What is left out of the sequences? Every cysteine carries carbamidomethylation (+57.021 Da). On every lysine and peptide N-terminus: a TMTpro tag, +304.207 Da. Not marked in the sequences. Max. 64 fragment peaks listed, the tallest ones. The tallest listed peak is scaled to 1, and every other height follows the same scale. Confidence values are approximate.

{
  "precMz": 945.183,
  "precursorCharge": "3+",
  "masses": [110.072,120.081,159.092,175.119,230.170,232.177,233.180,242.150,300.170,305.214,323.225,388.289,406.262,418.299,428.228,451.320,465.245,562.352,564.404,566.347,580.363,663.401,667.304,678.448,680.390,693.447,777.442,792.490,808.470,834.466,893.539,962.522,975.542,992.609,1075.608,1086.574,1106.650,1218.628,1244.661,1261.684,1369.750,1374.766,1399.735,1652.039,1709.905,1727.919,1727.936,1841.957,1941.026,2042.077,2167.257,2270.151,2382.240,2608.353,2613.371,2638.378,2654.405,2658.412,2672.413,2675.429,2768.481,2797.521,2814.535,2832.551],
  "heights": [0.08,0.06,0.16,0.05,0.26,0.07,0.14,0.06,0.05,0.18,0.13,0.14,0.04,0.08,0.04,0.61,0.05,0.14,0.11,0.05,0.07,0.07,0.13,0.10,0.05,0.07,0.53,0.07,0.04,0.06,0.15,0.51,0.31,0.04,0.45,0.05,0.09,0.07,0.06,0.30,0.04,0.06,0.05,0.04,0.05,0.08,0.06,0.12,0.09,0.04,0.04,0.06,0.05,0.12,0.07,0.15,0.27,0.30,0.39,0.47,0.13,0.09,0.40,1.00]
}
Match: TGVTGNQIWLQINEPTPNDK
Confidence: confident, 99%
Modifications: only the fixed ones
Explained intensity: 39%
Bond coverage: 14 of 19
Protein match: Myomesin-1 (LOC103059929, A0A9F2WCQ1)
Neutral mass: 2832.527 Da
Residues whose order the peaks leave open: G2-V3, G5-N6, Q11-I12, N13-E14, P15-T16
What each peak is:
* 159.092 = W immonium
* 305.214 = tag ion
* 406.262 = b1
* 428.228 = internal-QIW
* 451.320 = y1
* 562.352 = b3
* 566.347 = y2
* 663.401 = b4
* 680.390 = y3
* 777.442 = y4
* 834.466 = b6
* 962.522 = b7
* 975.542 = y6
* 1075.608 = b8
* 1086.574 = y7-H2O
* 1218.628 = y8
* 1244.661 = b9-NH3
* 1261.684 = b9
* 1374.766 = b10
* 1841.957 = b14-NH3

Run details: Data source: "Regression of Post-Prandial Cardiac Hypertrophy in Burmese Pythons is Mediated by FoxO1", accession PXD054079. Sample source (organism): Python bivittatus. Experimental condition: material: heart ventricle tissue; mixed: pooled feeding timepoints (TMT multiplex). Proteins were subjected to digestion with trypsin. The spectra were recorded on Q Exactive HF-X. Multiply charged fragments may be listed at their singly charged m/z, since the data were charge-deconvoluted.